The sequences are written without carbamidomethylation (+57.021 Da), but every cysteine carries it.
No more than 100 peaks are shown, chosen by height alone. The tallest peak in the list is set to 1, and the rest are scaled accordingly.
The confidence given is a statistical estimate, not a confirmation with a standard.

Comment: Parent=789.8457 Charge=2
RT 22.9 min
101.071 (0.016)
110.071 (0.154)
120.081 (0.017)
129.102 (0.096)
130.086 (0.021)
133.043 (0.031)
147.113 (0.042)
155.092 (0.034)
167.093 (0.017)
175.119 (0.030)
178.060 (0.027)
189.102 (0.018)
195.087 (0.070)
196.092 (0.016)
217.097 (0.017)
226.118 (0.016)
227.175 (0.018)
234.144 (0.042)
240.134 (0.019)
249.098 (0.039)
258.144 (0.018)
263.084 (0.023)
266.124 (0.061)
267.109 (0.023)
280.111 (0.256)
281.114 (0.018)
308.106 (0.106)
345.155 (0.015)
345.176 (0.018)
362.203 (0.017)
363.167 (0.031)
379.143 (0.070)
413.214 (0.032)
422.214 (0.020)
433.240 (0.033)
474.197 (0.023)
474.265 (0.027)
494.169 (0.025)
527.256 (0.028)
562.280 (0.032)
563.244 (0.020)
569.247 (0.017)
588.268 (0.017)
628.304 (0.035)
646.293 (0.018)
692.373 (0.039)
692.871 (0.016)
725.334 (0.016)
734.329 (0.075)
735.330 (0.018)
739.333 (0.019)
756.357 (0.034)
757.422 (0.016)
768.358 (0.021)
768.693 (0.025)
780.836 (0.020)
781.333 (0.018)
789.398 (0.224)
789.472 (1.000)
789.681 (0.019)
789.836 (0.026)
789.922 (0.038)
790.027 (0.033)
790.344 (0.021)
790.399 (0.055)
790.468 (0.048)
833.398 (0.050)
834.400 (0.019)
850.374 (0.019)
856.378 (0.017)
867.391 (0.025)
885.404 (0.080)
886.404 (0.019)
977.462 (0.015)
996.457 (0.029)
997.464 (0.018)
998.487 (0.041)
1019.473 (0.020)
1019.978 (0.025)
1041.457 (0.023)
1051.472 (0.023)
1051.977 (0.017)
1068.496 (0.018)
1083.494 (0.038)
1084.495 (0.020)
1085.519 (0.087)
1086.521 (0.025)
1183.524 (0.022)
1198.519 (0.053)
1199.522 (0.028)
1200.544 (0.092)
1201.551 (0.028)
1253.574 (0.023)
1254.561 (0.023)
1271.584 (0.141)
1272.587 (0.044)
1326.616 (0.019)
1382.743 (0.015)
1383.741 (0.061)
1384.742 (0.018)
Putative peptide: CFADSLEQTNHEK - secure
Modified residues: only the fixed ones
Explained intensity: 38%
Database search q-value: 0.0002
Species: Homo sapiens
Precursor neutral mass: 1577.677 Da
Peak labels:
imm. Q	101.071
imm. H	110.071
imm. F	120.081
y1-H2O	129.102
y1-NH3	130.086
a1	133.043
y1	147.113
internal-HE-H2O	249.098
y2-H2O	258.144
internal-HE	267.109
a2	280.111
a2+i	281.114
b2	308.106
b3	379.143
y3	413.214
b4	494.169
y4	527.256
y5	628.304
y6-NH3	739.333
y6	756.357
prec-H2O^2	780.836
prec-H2O^2+i	781.333
y7-H2O	867.391
y7	885.404
y7+i	886.404
y8	998.487
y9-NH3	1068.496
y9	1085.519
y9+i	1086.521
y10-NH3	1183.524
y10	1200.544
y10+i	1201.551
y11-H2O	1253.574
y11-NH3	1254.561
y11	1271.584
y11+i	1272.587
Another precursor seems to contribute: HQGVM[Oxidation]VGMGQKDSYVGDEAQSK [z=3] - y2 234.144, b2 266.124, y3 362.203, b4 422.214, y4 433.240, y5 562.280, b5 569.247, b7 725.334, y7 734.329, y8 833.398, b8 856.378, y9 996.457, b10 1041.457, y10 1083.494, y11 1198.519, y12 1326.616

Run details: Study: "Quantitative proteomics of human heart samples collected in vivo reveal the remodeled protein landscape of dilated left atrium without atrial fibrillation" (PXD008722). The sample under study is from Homo sapiens. Experimental condition: material: right atrium biopsy; clinical group: mitral valve regurgitation; fraction: 3. Digestion was done with trypsin. The instrument in this experiment was Q Exactive; ions were fragmented by HCD.